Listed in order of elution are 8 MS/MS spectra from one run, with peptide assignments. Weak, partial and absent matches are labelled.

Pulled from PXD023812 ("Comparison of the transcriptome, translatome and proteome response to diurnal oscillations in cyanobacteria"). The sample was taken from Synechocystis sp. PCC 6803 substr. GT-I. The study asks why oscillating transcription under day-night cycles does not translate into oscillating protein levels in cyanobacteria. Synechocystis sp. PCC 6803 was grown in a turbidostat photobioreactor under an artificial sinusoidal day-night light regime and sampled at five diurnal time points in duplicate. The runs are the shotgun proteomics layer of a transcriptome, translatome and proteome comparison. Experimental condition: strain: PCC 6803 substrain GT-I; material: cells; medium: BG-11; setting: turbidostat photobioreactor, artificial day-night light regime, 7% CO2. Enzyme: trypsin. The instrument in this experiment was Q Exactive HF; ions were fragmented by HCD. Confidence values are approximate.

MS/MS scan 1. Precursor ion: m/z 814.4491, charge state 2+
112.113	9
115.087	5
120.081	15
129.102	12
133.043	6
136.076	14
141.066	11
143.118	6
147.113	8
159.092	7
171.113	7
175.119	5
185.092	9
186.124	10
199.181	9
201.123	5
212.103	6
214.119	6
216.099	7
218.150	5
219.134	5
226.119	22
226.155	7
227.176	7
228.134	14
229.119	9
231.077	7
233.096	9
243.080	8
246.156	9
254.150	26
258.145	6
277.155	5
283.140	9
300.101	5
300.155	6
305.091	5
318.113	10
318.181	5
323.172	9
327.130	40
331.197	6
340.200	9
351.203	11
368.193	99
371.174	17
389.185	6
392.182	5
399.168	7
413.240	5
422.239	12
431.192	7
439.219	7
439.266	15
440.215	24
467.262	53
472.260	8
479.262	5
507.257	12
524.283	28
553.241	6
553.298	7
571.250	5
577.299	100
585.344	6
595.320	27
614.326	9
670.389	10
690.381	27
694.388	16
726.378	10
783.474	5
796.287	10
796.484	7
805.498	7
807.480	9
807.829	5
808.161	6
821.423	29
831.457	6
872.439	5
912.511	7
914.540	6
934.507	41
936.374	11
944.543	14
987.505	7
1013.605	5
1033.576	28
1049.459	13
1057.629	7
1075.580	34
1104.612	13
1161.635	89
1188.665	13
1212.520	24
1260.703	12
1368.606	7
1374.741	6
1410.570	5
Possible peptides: {"(+26)-GGLNVGAVLMLPEGFK": 0.90}
Mods: an acetaldehyde adduct on the N-terminus | Bond coverage: 12 of 15 | Precursor neutral mass: 1626.884 Da | Order not shown by the fragments: G1-G2, P12-E13, G14-F15
Marked peaks:
imm. F: 120.081
y1-H2O: 129.102
b2: 141.066
int. GL-CO: 143.118
y1: 147.113
int. GL: 171.113
int. NV-CO: 186.124
int. NV: 214.119
a3: 226.155
int. LN: 228.134
b3: 254.150
y2-NH3: 277.155
a4: 340.200
y3: 351.203
b4: 368.193
int. PEGF: 431.192
a5: 439.266
b5: 467.262
b6-NH3: 507.257
b6: 524.283
y5: 577.299
b7: 595.320
y6: 690.381
b8: 694.388
b9: 807.480
y7: 821.423
y8: 934.507
y9: 1033.576
y10: 1104.612
y11: 1161.635
y12: 1260.703
y13: 1374.741

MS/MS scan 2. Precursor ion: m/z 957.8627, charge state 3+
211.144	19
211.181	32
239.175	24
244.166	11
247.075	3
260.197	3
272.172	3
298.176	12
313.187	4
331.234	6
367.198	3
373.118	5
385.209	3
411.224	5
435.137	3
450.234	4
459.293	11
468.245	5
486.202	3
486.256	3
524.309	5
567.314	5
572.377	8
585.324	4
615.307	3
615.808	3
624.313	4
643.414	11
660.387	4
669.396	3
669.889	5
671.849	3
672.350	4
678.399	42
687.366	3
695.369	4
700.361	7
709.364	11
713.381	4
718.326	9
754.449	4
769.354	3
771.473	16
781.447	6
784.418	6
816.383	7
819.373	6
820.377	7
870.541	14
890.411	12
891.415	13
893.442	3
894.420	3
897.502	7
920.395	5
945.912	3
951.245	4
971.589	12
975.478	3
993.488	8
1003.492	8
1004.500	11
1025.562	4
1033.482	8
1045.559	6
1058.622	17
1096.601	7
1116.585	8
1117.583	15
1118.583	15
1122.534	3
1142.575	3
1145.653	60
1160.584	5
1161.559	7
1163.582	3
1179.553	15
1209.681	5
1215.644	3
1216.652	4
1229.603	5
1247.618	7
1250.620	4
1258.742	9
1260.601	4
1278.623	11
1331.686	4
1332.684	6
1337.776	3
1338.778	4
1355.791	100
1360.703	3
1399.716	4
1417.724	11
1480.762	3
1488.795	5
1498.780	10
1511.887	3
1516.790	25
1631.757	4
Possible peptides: {"VLNGLKET(fo)YNSLGVPISSTVQAIQAIK": 0.60, "(fo)-VLNGLKETYNSLGVPISSTVQAIQAIK": 0.20, "VLNGLKETYNS(fo)LGVPISSTVQAIQAIK": 0.05}
The doubt is over which residue is modified.
Precursor neutral mass: 2870.566 Da
Marked peaks under the best match:
int. PI: 211.144
y2: 260.197
int. PIS: 298.176
int. QAI: 313.187
y3: 331.234
b4-NH3: 367.198
int. PISS: 385.209
y4: 459.293
int. PISST: 486.256
y5: 572.377
int. PISSTV: 585.324
b11-H2O^2+: 615.307
b11-NH3^2+: 615.808
b11^2+: 624.313
y6: 643.414
y13-H2O^2+: 669.396
y13-NH3^2+: 669.889
b12-H2O^2+: 671.849
b12-NH3^2+: 672.350
y13^2+: 678.399
b13-H2O^2+: 700.361
b13^2+: 709.364
b7: 754.449
y7: 771.473
y8: 870.541
y9: 971.589
y10: 1058.622
b10-H2O: 1142.575
y11: 1145.653
b10: 1160.584
b11: 1247.618
y12: 1258.742
y13-H2O: 1337.776
y13-H2O M+1: 1338.778
y13: 1355.791
b12: 1360.703
b13-H2O: 1399.716
b13: 1417.724
b14-H2O: 1498.780
y15: 1511.887
b14: 1516.790

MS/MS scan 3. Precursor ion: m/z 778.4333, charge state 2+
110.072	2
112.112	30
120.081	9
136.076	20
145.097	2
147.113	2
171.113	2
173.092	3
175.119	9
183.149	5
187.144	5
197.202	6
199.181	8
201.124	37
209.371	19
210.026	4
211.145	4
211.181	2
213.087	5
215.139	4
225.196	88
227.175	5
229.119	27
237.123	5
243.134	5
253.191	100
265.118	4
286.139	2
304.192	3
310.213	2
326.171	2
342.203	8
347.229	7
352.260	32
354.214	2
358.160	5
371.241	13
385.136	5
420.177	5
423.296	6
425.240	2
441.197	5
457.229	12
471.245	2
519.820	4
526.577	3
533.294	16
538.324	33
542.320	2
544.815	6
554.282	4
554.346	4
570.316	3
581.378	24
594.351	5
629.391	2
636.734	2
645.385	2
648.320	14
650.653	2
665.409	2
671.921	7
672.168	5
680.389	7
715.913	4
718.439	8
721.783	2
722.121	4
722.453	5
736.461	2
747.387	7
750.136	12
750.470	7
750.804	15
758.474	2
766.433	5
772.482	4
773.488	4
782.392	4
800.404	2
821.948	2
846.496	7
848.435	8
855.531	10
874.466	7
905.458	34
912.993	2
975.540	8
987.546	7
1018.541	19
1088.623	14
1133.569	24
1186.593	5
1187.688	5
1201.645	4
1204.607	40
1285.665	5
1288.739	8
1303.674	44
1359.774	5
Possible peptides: {"(+26)-ILVADLGTVDGESLK": 0.80}
Precursor neutral mass: 1554.852 Da
Marked peaks:
a1: 112.112
y1: 147.113
int. VA: 171.113
int. TV: 201.124
a2: 225.196
int. DL: 229.119
b2: 253.191
int. VAD: 286.139
y3: 347.229
b3: 352.260
b4: 423.296
y5: 533.294
b5: 538.324
y6: 648.320
y7: 747.387
y8: 848.435
y9: 905.458
y10: 1018.541
y11: 1133.569
y12-H2O: 1186.593
y12: 1204.607
y13-H2O: 1285.665
y13: 1303.674

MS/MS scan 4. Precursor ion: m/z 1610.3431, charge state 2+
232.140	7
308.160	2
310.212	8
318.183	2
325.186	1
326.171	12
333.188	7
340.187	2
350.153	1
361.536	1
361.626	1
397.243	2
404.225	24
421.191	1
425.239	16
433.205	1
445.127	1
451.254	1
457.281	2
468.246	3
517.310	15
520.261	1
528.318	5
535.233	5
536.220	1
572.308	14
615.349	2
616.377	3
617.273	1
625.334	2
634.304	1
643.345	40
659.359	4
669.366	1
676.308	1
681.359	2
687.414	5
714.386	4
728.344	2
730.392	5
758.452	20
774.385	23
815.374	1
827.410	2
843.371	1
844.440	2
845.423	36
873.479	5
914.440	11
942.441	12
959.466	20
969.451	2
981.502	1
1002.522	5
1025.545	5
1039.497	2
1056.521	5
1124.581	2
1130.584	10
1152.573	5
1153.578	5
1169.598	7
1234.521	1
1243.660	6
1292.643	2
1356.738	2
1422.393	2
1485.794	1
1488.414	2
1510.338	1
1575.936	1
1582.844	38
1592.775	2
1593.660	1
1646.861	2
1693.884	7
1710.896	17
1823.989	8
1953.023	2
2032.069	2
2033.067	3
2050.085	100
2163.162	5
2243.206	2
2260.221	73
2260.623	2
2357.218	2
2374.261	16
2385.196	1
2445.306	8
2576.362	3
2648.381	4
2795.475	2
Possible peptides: {"DPIVFAMANPIPEIQPELIQEDAAVIATGR as its M+1 isotope": 0.99}
Mods: none | Formula: C144H232N36O45S | Bond coverage: 26 of 29 | Precursor neutral mass: 3218.672 Da (M+1 peak) | Order not shown by the fragments: D1-I3, G29-R30
Marked peaks:
y2: 232.140
b3-H2O: 308.160
int. PIV: 310.212
int. VFA: 318.183
int. NPI: 325.186
b3: 326.171
y3: 333.188
int. IPE: 340.187
int. FAM: 350.153
a4: 397.243
y4: 404.225
int. FAMA: 421.191
b4: 425.239
int. PIVF: 457.281
int. PEIQ: 468.246
y5: 517.310
int. PIVFA: 528.318
b5: 572.308
a6: 615.349
y6: 616.377
b6-H2O: 625.334
b6: 643.345
int. PIVFAM: 659.359
y7: 687.414
y8: 758.452
b7: 774.385
b8-H2O: 827.410
b8: 845.423
y9: 873.479
b9-NH3: 942.441
b9: 959.466
y10: 1002.522
y19^2+: 1025.545
b10-NH3: 1039.497
b10: 1056.521
y11: 1130.584
b11-NH3: 1152.573
b11-NH3 M+1: 1153.578
b11: 1169.598
y12: 1243.660
y13: 1356.738
y14: 1485.794
y15: 1582.844
y16-NH3: 1693.884
y16: 1710.896
y17: 1823.989
y18: 1953.023
y19-H2O: 2032.069
y19-NH3: 2033.067
y19: 2050.085
y20: 2163.162
y21-NH3: 2243.206
y21: 2260.221
y22-NH3: 2357.218
y22: 2374.261
y23: 2445.306

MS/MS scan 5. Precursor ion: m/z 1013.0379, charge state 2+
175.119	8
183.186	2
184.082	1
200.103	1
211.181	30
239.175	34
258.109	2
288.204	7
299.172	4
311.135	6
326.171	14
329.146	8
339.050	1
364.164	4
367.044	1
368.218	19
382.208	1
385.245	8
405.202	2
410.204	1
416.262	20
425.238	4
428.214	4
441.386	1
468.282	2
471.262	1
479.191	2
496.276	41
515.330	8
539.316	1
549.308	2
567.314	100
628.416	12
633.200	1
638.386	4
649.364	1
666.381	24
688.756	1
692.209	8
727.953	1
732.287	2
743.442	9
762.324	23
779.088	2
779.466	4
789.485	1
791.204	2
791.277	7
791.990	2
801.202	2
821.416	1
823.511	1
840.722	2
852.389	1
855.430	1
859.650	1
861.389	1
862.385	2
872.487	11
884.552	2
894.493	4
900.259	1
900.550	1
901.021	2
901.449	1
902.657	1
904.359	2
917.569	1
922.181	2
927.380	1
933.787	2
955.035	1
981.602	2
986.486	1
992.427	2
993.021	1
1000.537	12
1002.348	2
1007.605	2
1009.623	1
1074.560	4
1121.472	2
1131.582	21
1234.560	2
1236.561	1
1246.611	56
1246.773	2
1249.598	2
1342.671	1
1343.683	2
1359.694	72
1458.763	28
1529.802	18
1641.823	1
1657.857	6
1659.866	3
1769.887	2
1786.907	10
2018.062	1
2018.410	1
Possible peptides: {"(+26)-VLEQAVIDMQEDLVQLR": 0.90}
Mods: an acetaldehyde adduct on the N-terminus | Bond coverage: 15 of 16 | Precursor neutral mass: 2024.061 Da | Order not shown by the fragments: V1-L2
Marked peaks:
y1: 175.119
int. QA: 200.103
a2: 211.181
b2: 239.175
int. EQ: 258.109
y2: 288.204
int. QAV: 299.172
int. EQA-H2O: 311.135
int. EQA: 329.146
b3: 368.218
y3: 416.262
int. EQAV: 428.214
a4: 468.282
b4: 496.276
y4: 515.330
a5: 539.316
b5-H2O: 549.308
b5: 567.314
y5: 628.416
a6: 638.386
b6: 666.381
y6: 743.442
b7: 779.466
y7: 872.487
b8: 894.493
y8: 1000.537
y9: 1131.582
y10: 1246.611
y11-NH3: 1342.671
y11-NH3 M+1: 1343.683
y11: 1359.694
y12: 1458.763
y13: 1529.802
y14: 1657.857
y15-NH3: 1769.887
y15: 1786.907

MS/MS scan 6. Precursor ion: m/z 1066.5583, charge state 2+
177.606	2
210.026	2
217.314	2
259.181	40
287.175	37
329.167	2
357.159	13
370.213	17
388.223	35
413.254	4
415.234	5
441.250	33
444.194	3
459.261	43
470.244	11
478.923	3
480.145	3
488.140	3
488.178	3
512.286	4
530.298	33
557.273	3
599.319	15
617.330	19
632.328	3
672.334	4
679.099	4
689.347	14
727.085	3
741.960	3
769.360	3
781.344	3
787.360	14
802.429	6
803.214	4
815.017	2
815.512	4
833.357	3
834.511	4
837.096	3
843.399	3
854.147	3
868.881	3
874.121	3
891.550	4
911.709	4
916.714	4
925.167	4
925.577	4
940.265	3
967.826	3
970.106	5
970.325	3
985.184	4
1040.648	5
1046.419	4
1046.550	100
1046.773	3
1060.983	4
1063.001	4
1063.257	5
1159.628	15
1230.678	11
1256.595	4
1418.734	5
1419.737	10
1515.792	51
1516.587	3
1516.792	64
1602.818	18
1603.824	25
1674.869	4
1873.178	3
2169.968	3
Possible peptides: {"(+26)-FLTAASPGMAIPFLGGAEDIK": 0.90}
Mods: an acetaldehyde adduct on the N-terminus | Bond coverage: 12 of 20 | Precursor neutral mass: 2131.102 Da | Order not shown by the fragments: F1-L2, G8-M9, P12-F13, G16-K21
Marked peaks:
a2: 259.181
b2: 287.175
int. PGMA: 357.159
b3-H2O: 370.213
b3: 388.223
int. PFLG: 415.234
b4-H2O: 441.250
b4: 459.261
int. PGMAI: 470.244
b5-H2O: 512.286
b5: 530.298
b6-H2O: 599.319
b6: 617.330
y6: 632.328
y7: 689.347
y8: 802.429
y10: 1046.550
y11: 1159.628
y12: 1230.678
y14: 1418.734
y15: 1515.792
y15 M+1: 1516.792
y16: 1602.818
y16 M+1: 1603.824

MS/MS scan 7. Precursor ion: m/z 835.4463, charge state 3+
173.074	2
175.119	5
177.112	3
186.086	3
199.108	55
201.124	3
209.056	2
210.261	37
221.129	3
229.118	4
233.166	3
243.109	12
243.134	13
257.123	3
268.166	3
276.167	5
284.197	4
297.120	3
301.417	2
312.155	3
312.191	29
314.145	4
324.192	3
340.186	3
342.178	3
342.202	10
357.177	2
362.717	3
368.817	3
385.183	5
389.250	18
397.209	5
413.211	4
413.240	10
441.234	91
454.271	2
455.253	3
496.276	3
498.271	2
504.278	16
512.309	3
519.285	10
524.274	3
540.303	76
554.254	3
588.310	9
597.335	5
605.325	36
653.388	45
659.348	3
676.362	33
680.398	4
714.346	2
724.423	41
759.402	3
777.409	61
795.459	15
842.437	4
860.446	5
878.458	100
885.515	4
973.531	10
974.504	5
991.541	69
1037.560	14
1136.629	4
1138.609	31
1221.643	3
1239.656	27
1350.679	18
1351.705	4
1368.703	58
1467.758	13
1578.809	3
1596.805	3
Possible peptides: {"(+26)-TALEVLAANQVETFLTTATDLTR": 0.90}
Mods: an acetaldehyde adduct on the N-terminus | Bond coverage: 20 of 22 | Precursor neutral mass: 2503.317 Da | Order not shown by the fragments: T1-A2, N9-Q10
Marked peaks:
y1: 175.119
int. AN: 186.086
b2: 199.108
int. EV-CO: 201.124
int. EV: 229.118
int. NQ: 243.109
int. LE: 243.134
int. AAN: 257.123
y2: 276.167
a3: 284.197
b3: 312.191
int. ANQ: 314.145
int. LEV-H2O: 324.192
int. NQV: 342.178
int. LEV: 342.202
int. QVE: 357.177
int. AANQ: 385.183
y3: 389.250
int. ANQV: 413.211
a4: 413.240
b4: 441.234
y9^2+: 496.276
y4: 504.278
a5: 512.309
b5: 540.303
y5: 605.325
b6: 653.388
y6: 676.362
b7: 724.423
y7-H2O: 759.402
y7: 777.409
b8: 795.459
y8-H2O: 860.446
y8: 878.458
y9-H2O: 973.531
y9: 991.541
b10: 1037.560
b11: 1136.629
y10: 1138.609
y11-H2O: 1221.643
y11: 1239.656
y12-H2O: 1350.679
y12: 1368.703
y13: 1467.758
y14-NH3: 1578.809

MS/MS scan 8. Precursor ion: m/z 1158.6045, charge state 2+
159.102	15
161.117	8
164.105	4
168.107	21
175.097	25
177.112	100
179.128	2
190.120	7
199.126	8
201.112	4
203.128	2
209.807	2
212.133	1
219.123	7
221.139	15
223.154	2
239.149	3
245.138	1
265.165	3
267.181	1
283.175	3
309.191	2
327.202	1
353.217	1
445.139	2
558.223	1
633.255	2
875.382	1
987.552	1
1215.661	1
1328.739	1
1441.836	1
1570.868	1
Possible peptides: {"(fo)-MDSTLGLEIIEVVEQAAIASAK": 0.15, "MDS(fo)TLGLEIIEVVEQAAIASAK": 0.15, "MDST(fo)LGLEIIEVVEQAAIASAK": 0.10}
The doubt is over which residue is modified.
Precursor neutral mass: 2315.194 Da
Marked peaks under the best match:
b4-H2O: 445.139
b5-H2O: 558.223
b6: 633.255
b8: 875.382
y10: 987.552
y12: 1215.661
y13: 1328.739
y14: 1441.836
y15: 1570.868